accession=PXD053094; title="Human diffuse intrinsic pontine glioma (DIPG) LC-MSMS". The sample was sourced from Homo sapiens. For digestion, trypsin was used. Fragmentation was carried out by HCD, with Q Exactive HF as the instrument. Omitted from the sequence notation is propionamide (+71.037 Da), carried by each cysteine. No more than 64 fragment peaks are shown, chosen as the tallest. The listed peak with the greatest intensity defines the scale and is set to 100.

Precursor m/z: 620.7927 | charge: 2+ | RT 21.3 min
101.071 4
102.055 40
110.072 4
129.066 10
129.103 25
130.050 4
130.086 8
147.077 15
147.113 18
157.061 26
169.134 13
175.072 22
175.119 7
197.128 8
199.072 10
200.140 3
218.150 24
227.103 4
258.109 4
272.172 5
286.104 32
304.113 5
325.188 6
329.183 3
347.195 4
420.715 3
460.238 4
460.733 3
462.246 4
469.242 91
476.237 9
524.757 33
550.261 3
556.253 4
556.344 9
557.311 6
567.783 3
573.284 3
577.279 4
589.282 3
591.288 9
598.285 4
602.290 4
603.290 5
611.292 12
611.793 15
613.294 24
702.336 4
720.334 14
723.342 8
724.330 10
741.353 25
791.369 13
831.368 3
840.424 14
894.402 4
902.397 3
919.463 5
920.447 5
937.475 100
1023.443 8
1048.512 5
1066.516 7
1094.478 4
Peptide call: SSEPVQHEEAK (confident)
Monoisotopic mass: 1239.5731 Da | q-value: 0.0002
Explained peaks: {"937.475": "y_8", "469.242": "y_8 2+", "102.055": "imm E", "524.757": "y_9-H2O 2+", "286.104": "b_3-H2O", "157.061": "b_2-H2O", "129.103": "y_1-H2O", "741.353": "y_6", "613.294": "y_5", "218.150": "y_2", "175.072": "b_2", "147.113": "y_1", "611.793": "precursor-H2O 2+", "147.077": "a_2", "840.424": "y_7", "720.334": "internal PVQHEE", "169.134": "internal PV-CO", "724.330": "y_6-NH3", "476.237": "y_4", "591.288": "internal PVQHE", "130.086": "y_1-NH3", "197.128": "internal PV", "1023.443": "b_9", "723.342": "y_6-H2O", "1066.516": "y_9", "325.188": "internal PVQ", "919.463": "y_8-H2O", "1048.512": "y_9-H2O", "920.447": "y_8-NH3", "304.113": "b_3", "347.195": "y_3", "577.279": "y_10 2+", "227.103": "internal EP", "110.072": "imm H", "460.238": "y_8-H2O 2+", "101.071": "imm Q", "462.246": "internal PVQH", "1094.478": "b_10", "894.402": "b_8", "420.715": "y_7 2+", "329.183": "y_3-H2O", "460.733": "y_8-NH3 2+", "200.140": "y_2-H2O"}